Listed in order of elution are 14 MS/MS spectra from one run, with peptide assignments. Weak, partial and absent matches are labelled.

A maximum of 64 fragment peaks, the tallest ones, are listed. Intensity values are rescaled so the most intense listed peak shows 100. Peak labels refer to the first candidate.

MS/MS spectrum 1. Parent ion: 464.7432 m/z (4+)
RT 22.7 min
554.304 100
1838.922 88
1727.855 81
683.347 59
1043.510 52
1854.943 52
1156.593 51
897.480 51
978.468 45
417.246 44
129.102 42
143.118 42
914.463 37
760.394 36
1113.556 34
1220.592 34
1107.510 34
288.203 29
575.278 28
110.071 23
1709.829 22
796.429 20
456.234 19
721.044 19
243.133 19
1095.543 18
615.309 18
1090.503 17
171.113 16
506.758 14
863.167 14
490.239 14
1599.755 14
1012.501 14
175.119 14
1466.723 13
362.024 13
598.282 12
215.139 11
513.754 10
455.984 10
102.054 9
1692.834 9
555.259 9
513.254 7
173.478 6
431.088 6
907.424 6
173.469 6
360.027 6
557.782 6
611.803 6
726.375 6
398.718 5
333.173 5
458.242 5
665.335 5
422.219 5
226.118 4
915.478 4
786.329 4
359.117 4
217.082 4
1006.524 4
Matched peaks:
  175.119 y1 +R
  288.203 y2 +L
  417.246 y3 +E
  554.304 y4 +H
  683.347 y5 +E
  796.429 y6 +L
  398.718 y6^2
  897.480 y7 +T
  1012.501 y8 +D
  506.758 y8^2
  1113.556 y9 +T
  1599.755 y13
  1727.855 y14 +K
  129.102 b2^2 +KK
  615.309 b5 +DQD
  665.335 y5-H2O
  333.173 y5-H2O^2
  1095.543 y9-H2O
  1466.723 y12-H2O
  1709.829 y14-H2O
  598.282 b5-NH3
  726.375 b6-NH3
  1156.593 b10-NH3
  215.139 TL internal
  217.082 TD internal
  243.133 LE internal
  359.117 DQD internal
  102.054 imm E
  110.071 imm H
Leading candidate: KKDQDKTDTLEHELR, 99%
Mods: none
Elemental formula: C77H130N24O29
Precursor mass error: +0.1 ppm
Bonds covered: 12 of 14
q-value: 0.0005
Source protein: Tax1-binding protein 1 (TAX1BP1, Q86VP1)
Measured neutral mass: 1854.944 Da
Probable co-eluting peptide: AVIEAM[+15.9949]GKAEAER, charge 3, m/z 464.24; its peaks: b2 171.113, y5 575.278, y7 760.394, y8 907.424, y9 978.468, y10 1107.510, y11 1220.592

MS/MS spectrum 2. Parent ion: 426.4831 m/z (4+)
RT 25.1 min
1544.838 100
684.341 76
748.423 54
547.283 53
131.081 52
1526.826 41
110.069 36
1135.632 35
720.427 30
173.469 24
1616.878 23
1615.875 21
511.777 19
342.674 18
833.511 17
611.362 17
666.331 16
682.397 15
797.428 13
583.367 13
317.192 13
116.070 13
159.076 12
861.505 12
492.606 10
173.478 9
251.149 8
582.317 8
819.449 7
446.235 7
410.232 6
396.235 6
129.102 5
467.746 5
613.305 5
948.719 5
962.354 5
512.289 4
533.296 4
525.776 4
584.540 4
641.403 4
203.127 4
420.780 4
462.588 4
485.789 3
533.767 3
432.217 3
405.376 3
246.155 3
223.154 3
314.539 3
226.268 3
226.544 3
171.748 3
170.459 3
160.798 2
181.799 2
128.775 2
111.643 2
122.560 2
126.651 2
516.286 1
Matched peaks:
  246.155 y2 +RA
  317.192 y3 +A
  446.235 y4 +E
  547.283 y5 +T
  684.341 y6 +H
  342.674 y6^2
  797.428 y7 +L
  467.746 y8^2 +H
  1544.838 y14
  1615.875 y15 +A
  159.076 b2 +SA
  666.331 y6-H2O
  1526.826 y14-H2O
  131.081 a2
  223.154 HL-CO internal
  251.149 HL internal
  110.069 imm H
  1616.878 y15+i
Leading candidate: SAGQRLGVHLHTEARA, 99%
Mods: none
Elemental formula: C71H119N27O22
Precursor mass error: +0.6 ppm
Bonds covered: 9 of 15
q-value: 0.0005
Source protein: Tumor necrosis factor ligand superfamily member 9 (TNFSF9, P41273)
Measured neutral mass: 1701.903 Da

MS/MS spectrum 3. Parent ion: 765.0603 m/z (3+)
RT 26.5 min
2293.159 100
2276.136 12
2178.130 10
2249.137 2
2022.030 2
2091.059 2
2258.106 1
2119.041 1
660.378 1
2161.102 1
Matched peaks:
  660.378 y5
  2022.030 y17
  2178.130 y18 +R
  2119.041 b18
  2161.102 y18-NH3
  2091.059 a18
  2293.159 p
Leading candidate: DRNTQIYKAQAQTDRESLR, 60%
Measured neutral mass: 2292.159 Da

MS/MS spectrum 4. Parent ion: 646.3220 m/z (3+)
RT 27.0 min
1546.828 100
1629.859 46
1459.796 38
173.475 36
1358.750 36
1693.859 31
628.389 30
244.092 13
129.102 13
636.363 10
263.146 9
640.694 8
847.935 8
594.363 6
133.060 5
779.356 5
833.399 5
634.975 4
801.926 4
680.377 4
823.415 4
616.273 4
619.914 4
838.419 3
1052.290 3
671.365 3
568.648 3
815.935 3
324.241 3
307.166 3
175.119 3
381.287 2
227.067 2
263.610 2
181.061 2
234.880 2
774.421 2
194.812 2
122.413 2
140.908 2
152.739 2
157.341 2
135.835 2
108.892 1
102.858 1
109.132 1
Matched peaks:
  175.119 y1 +R
  636.363 y11^2
  1358.750 y12 +S
  1459.796 y13 +T
  1546.828 y14 +S
  1693.859 y15 +M[+15.9949]
  244.092 b2 +DQ
  671.365 y12-NH3^2
  1629.859 y15-CH4SO
  227.067 b2-NH3
Leading candidate: DQM[+15.9949]STSSVQALAERKNR, 90%
Mods: oxidation on M3
Elemental formula: C76H133N27O30S
Precursor mass error: +0.5 ppm
Bonds covered: 6 of 16
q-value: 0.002
Source protein: Syntaxin-6 (STX6, O43752)
Measured neutral mass: 1935.944 Da

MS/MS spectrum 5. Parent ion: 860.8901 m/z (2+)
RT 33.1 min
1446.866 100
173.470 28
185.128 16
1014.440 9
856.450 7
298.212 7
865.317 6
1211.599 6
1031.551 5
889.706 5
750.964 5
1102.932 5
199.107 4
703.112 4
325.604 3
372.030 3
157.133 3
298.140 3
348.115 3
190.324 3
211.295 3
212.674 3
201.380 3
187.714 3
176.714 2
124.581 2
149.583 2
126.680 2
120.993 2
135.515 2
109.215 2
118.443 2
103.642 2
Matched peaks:
  865.317 y7
  185.128 b2 +IA
  298.212 b3 +L
  856.450 b8
  1211.599 b11 +PEE
  1014.440 y9-CH4SO
  157.133 a2
Leading candidate: IALESEGRPEEQM[+15.9949]ES, 90%
Mods: oxidation on M13
Elemental formula: C69H113N19O30S
Precursor mass error: +2.0 ppm
Bonds covered: 4 of 14
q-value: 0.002
Source protein: Sequestosome-1 (SQSTM1, Q13501)
Measured neutral mass: 1719.766 Da

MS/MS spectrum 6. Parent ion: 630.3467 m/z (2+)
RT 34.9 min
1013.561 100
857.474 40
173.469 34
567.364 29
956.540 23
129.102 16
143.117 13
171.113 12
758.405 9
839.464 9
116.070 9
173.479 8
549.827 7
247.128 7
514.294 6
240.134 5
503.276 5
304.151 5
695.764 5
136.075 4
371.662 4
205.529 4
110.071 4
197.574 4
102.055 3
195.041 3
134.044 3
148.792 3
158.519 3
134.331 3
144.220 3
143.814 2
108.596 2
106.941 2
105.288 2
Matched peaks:
  134.044 y1 +D
  247.128 y2 +I
  304.151 y3 +G
  758.405 b7
  857.474 b8 +V
  956.540 b9 +V
  1013.561 b10 +G
  839.464 b8-H2O
  143.117 GI-CO internal
  171.113 GI internal
  102.055 imm E
Leading candidate: KKEDVGTVVGID, 90%
Mods: none
Elemental formula: C54H94N14O20
Precursor mass error: +1.6 ppm
Bonds covered: 5 of 11
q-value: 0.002
Source protein: Endoplasmic reticulum chaperone BiP (HSPA5, P11021)
Measured neutral mass: 1258.679 Da

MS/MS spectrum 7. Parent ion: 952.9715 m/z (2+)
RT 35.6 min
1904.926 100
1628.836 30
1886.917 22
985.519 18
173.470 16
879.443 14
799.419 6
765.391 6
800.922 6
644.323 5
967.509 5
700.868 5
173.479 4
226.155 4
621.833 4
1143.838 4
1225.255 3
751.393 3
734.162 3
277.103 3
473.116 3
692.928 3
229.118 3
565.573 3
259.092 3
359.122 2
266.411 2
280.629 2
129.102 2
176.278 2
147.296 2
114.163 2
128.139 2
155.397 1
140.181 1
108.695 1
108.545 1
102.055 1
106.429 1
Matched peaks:
  277.103 y2 +EE
  226.155 b2 +KP
  799.419 b7
  985.519 b9 +SV
  621.833 b11^2 +KE
  700.868 b13^2 +SA
  765.391 b14^2 +E
  1628.836 b15 +V
  879.443 b16^2 +E
  259.092 y2-H2O
  967.509 b9-H2O
  1904.926 p
  102.055 imm E
Leading candidate: KPTLTEESVKESAEVEE, 99%
Mods: none
Elemental formula: C80H133N19O34
Precursor mass error: +1.2 ppm
Bonds covered: 8 of 16
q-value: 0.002
Source protein: Cadherin-2 (CDH2, P19022)
Measured neutral mass: 1903.928 Da

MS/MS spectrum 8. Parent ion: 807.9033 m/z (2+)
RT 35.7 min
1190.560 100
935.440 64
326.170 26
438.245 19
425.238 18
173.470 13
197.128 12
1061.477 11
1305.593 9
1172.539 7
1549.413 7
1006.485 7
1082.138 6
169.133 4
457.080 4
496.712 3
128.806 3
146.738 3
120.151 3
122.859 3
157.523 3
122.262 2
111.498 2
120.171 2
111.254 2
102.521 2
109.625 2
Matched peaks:
  438.245 y4
  935.440 y9
  1006.485 y10 +A
  1190.560 y12 +PS
  1305.593 y13 +D
  197.128 b2 +VP
  425.238 b4 +ID
  169.133 a2
  326.170 PID internal
Leading candidate: VPIDPSAPACPEPGHK, 90%
Mods: none
Elemental formula: C71H111N19O22S
Precursor mass error: +3.0 ppm
Bonds covered: 6 of 15
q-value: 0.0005
Source protein: Protein orai-2 (ORAI2, Q96SN7)
Measured neutral mass: 1613.792 Da

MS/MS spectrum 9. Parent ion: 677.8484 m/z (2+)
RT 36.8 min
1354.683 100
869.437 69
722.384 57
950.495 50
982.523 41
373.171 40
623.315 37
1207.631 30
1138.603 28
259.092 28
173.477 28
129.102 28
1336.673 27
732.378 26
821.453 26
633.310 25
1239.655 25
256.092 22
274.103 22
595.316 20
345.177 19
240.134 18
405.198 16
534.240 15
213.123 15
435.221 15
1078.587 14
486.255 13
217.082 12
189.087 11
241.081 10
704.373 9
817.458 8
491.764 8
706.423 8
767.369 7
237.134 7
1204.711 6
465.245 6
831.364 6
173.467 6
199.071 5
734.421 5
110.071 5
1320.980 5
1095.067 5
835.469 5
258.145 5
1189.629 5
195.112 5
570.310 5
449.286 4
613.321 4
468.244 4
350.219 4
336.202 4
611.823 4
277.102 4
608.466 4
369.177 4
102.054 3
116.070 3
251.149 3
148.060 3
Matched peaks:
  148.060 y1 +E
  277.102 y2 +E
  405.198 y3 +K
  534.240 y4 +E
  633.310 y5 +V
  732.378 y6 +V
  869.437 y7 +H
  435.221 y7^2
  982.523 y8 +I
  491.764 y8^2
  1138.603 y10 +GV
  1239.655 y11 +T
  217.082 b2 +DT
  274.103 b3 +G
  373.171 b4 +V
  486.255 b5 +I
  623.315 b6 +H
  722.384 b7 +V
  821.453 b8 +V
  950.495 b9 +E
  1078.587 b10 +K
  1207.631 b11 +E
  259.092 y2-H2O
  611.823 y11-NH3^2
  199.071 b2-H2O
  256.092 b3-H2O
  468.244 b5-H2O
  704.373 b7-H2O
  1189.629 b11-H2O
  595.316 b11-H2O^2
  189.087 a2
  345.177 a4
  1354.683 p
  237.134 HV internal
  240.134 EK-H2O internal
  251.149 IH internal
  258.145 EK internal
  336.202 HVV internal
  350.219 VIH internal
  449.286 VIHV internal
  465.245 HVVE internal
  102.054 imm E
  110.071 imm H
Leading candidate: DTGVIHVVEKEE, 99%
Mods: none
Elemental formula: C58H95N15O22
Precursor mass error: +3.4 ppm
Bonds covered: 11 of 11
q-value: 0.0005
Source protein: Nicastrin (NCSTN, Q92542)
Measured neutral mass: 1353.682 Da

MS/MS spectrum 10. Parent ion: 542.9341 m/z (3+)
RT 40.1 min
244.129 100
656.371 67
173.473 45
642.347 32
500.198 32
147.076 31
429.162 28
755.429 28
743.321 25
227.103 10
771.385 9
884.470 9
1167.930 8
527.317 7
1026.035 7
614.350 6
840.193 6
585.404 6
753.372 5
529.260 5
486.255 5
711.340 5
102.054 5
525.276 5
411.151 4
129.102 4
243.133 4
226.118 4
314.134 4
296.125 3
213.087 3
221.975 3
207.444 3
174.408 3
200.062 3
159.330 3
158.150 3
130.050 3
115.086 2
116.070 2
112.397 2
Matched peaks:
  147.076 y1 +Q
  244.129 y2 +P
  743.321 y7
  486.255 b4
  642.347 b6 +GV
  755.429 b7 +I
  884.470 b8 +E
  130.050 y1-NH3
  226.118 y2-H2O
  227.103 y2-NH3
  614.350 a6
  213.087 PD internal
  243.133 IE internal
  296.125 PDT-H2O internal
  314.134 PDT internal
  429.162 PDTD internal
  500.198 PDTDA internal
  102.054 imm E
Leading candidate: IDKEGVIEPDTDAPQ, 90%
Mods: none
Elemental formula: C69H111N17O28
Precursor mass error: +1.2 ppm
Bonds covered: 6 of 14
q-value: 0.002
Measured neutral mass: 1625.780 Da

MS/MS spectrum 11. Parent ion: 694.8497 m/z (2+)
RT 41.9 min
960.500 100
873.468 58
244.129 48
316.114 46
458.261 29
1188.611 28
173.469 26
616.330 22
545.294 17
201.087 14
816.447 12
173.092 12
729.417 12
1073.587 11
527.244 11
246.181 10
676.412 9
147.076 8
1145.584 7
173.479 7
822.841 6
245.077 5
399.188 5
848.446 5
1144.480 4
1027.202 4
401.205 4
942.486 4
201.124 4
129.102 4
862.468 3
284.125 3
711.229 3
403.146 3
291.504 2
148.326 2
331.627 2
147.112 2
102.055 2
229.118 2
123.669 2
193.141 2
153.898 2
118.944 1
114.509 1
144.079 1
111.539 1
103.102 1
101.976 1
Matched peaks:
  147.112 y1 +K
  246.181 y2 +V
  458.261 y4 +PD
  545.294 y5 +S
  616.330 y6 +A
  729.417 y7 +I
  816.447 y8 +S
  873.468 y9 +G
  960.500 y10 +S
  1073.587 y11 +L
  1188.611 y12 +D
  201.087 b2 +AE
  316.114 b3 +D
  129.102 y1-H2O
  942.486 y10-H2O
  173.092 a2
  201.124 LS internal
  229.118 DL internal
  245.077 ED internal
  399.188 SPDV internal
  102.055 imm E
Leading candidate: AEDLSGSIASPDVK, 99%
Mods: none
Elemental formula: C58H97N15O24
Precursor mass error: +1.3 ppm
Bonds covered: 11 of 13
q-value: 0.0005
Source protein: Protein YIPF4 (YIPF4, Q9BSR8)
Measured neutral mass: 1387.685 Da

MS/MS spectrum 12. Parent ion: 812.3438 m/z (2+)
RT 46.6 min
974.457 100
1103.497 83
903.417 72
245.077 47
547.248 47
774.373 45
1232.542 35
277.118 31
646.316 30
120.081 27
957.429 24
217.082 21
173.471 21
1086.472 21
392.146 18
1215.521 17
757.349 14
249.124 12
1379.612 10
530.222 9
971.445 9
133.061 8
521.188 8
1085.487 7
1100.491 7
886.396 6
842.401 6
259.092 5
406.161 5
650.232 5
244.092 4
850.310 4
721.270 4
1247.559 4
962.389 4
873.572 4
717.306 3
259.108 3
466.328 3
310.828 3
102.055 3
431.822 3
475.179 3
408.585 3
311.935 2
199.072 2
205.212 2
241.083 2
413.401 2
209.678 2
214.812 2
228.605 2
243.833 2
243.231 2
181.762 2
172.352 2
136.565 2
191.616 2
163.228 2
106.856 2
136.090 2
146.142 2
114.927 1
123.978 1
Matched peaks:
  133.061 y1 +N
  547.248 y4 +REE
  646.316 y5 +V
  774.373 y6 +Q
  903.417 y7 +E
  974.457 y8 +A
  1103.497 y9 +E
  1232.542 y10 +E
  1379.612 y11 +F
  245.077 b2 +DE
  392.146 b3 +F
  521.188 b4 +E
  650.232 b5 +E
  721.270 b6 +A
  850.310 b7 +E
  244.092 y2-H2O
  530.222 y4-NH3
  757.349 y6-NH3
  886.396 y7-NH3
  957.429 y8-NH3
  1085.487 y9-H2O
  1086.472 y9-NH3
  1215.521 b10-H2O
  217.082 a2
  241.083 EE-H2O internal
  249.124 EF-CO internal
  259.092 EE internal
  259.108 EF-H2O internal
  277.118 EF internal
  406.161 EFE internal
  102.055 imm E
  120.081 imm F
Leading candidate: DEFEEAEQVREEN, 99%
Mods: none
Elemental formula: C66H98N18O30
Precursor mass error: +2.1 ppm
Bonds covered: 9 of 12
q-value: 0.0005
Source protein: Golgi integral membrane protein 4 (GOLIM4, O00461)
Measured neutral mass: 1622.673 Da

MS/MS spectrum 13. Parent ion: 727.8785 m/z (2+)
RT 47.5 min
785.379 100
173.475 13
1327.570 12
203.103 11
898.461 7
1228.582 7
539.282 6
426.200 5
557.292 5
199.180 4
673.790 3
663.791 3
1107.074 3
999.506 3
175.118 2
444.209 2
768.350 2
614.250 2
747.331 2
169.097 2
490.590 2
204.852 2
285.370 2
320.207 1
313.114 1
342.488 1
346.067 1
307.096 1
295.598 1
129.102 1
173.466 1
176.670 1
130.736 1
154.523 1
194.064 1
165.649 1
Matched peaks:
  175.118 y1 +R
  785.379 y7
  898.461 y8 +I
  999.506 y9 +T
  1228.582 y11 +DN
  557.292 b5
  768.350 y7-NH3
  539.282 b5-H2O
  199.180 a2
  444.209 LDNT internal
Leading candidate: ILDNTIPGTPEER, 90%
Mods: none
Elemental formula: C62H103N17O23
Precursor mass error: +0.8 ppm
Bonds covered: 5 of 12
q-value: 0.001
Source protein: Solute carrier family 23 member 2 (SLC23A2, Q9UGH3)
Measured neutral mass: 1453.742 Da

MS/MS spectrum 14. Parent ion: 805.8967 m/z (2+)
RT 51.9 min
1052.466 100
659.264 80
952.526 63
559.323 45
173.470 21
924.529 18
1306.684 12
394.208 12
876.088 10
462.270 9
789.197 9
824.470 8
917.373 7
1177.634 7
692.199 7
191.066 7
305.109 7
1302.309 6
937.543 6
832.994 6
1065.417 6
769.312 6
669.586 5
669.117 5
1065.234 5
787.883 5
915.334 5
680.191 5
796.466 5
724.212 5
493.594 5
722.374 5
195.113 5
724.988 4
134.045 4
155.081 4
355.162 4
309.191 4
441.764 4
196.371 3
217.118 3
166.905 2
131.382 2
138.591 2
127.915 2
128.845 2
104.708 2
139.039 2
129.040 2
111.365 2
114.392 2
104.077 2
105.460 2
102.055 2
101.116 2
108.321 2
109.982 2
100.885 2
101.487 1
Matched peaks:
  134.045 y1 +D
  191.066 y2 +G
  305.109 y4 +GG
  659.264 y8
  1052.466 y12
  155.081 b2 +GP
  559.323 b6
  824.470 b9 +PPA
  952.526 b10 +Q
  1177.634 b13 +PGA
  1306.684 b14 +E
  769.312 y9-H2O
  796.466 a9
  924.529 a10
  195.113 PP internal
  355.162 PGAE internal
  394.208 PPAQ internal
  102.055 imm E
Leading candidate: GPPPPLPPAQPGAEGGGD, 90%
Mods: none
Elemental formula: C71H107N19O24
Precursor mass error: +3.2 ppm
Bonds covered: 8 of 17
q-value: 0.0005
Measured neutral mass: 1609.779 Da

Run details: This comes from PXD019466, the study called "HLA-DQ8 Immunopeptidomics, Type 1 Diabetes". The biological source of the sample is Homo sapiens. Peptides presented by HLA-DQ8 were immunopurified from one EBV-transformed B lymphoblastoid cell line to identify linear, spliced and modified peptides. The design is a single sample split into HPLC fractions, with no comparison between conditions. Sample conditions: material: B lymphoblastoid cells (EBV-transformed), HLA-DQ8 immunopurified peptides; extract: anti-HLA-DQ immunoaffinity, acid elution. Enzyme field: none; sample not digested. MS instrument: Orbitrap Fusion.